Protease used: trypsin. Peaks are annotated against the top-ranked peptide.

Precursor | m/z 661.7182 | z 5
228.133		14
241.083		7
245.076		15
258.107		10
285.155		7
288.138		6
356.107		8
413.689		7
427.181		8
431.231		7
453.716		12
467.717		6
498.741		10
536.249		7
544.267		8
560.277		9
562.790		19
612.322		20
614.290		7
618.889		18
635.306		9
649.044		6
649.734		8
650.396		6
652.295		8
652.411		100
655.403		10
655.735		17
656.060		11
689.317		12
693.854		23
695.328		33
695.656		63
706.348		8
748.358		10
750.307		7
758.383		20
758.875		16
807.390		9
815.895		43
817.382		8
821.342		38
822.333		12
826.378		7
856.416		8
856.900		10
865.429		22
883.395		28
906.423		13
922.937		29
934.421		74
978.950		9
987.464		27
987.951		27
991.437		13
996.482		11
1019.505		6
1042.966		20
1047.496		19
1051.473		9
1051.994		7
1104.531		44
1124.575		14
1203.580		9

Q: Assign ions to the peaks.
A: 431.23 y3, 560.28 y4, 689.32 y5, 826.38 y6, 413.69 y6^2, 883.40 y7, 996.48 y8, 498.74 y8^2, 1124.58 y9, 562.79 y9^2, 612.32 y10^2, 693.85 y11^2, 758.38 y12^2, 815.90 y13^2, 544.27 y13^3, 865.43 y14^2, 922.94 y15^2, 987.46 y16^2, 1051.47 y17^2, 750.31 b6, 821.34 b7, 934.42 b8, 467.72 b8^2, 1047.50 b9, 1104.53 b10, 1203.58 b11, 807.39 y13-NH3^2, 856.42 y14-H2O^2, 856.90 y14-NH3^2, 978.95 y16-NH3^2, 1042.97 y17-NH3^2, 906.42 a8, 1019.51 a9, 228.13 internal VQ, 245.08 internal ED, 258.11 internal QE, 285.16 internal GVQ

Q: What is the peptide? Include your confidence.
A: ADYDREALLGVQEDVDEYVKLGHEEQQR (prob. 99%)

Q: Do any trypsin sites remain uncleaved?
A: No cut occurred after R5 and K20, so the count is 2.

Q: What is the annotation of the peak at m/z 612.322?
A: That's y10^2 at m/z 612.322, in other words the last 10 residues (VKLGHEEQQR), charge 2+.

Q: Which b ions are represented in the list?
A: b6, b7, b8, b9, b10 and b11.